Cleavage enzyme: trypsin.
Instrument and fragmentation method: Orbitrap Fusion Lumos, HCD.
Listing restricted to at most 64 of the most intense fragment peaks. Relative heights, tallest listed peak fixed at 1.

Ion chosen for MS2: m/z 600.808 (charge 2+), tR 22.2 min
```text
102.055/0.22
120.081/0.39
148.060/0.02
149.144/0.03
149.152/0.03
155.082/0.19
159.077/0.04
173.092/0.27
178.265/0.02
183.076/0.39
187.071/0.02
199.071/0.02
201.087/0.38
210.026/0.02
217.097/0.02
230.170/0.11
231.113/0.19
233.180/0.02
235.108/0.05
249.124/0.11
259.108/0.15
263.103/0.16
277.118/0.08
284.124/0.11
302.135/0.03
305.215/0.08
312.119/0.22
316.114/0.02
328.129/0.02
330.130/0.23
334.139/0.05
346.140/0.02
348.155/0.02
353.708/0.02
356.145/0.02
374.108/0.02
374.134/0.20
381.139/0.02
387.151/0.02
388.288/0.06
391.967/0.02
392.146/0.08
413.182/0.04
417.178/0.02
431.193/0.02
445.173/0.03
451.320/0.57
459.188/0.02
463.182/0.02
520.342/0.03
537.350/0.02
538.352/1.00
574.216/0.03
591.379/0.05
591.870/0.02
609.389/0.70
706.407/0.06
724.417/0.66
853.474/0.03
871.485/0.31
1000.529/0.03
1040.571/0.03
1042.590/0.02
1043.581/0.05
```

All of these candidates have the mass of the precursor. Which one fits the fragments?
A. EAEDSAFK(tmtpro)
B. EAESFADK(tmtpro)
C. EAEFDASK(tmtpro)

Best fit: C

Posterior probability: 0.99
Peak identities: [(451.320, "y1 +K(tmtpro)"), (538.352, "y2 +S"), (609.389, "y3 +A"), (724.417, "y4 +D"), (871.485, "y5 +F"), (1000.529, "y6 +E"), (201.087, "b2 +EA"), (330.130, "b3 +E"), (520.342, "y2-H2O"), (591.379, "y3-H2O"), (706.407, "y4-H2O"), (353.708, "y4-H2O++"), (853.474, "y5-H2O"), (183.076, "b2-H2O"), (312.119, "b3-H2O"), (459.188, "b4-H2O"), (574.216, "b5-H2O"), (102.055, "a1"), (173.092, "a2"), (302.135, "a3"), (159.077, "internal AS"), (187.071, "internal DA"), (235.108, "internal FD-CO"), (249.124, "internal EF-CO"), (259.108, "internal EF-H2O"), (263.103, "internal FD"), (277.118, "internal EF"), (334.139, "internal FDA"), (348.155, "internal AEF"), (374.134, "internal EFD-H2O"), (392.146, "internal EFD"), (463.182, "internal AEFD"), (120.081, "F immonium"), (305.215, "whole tag")]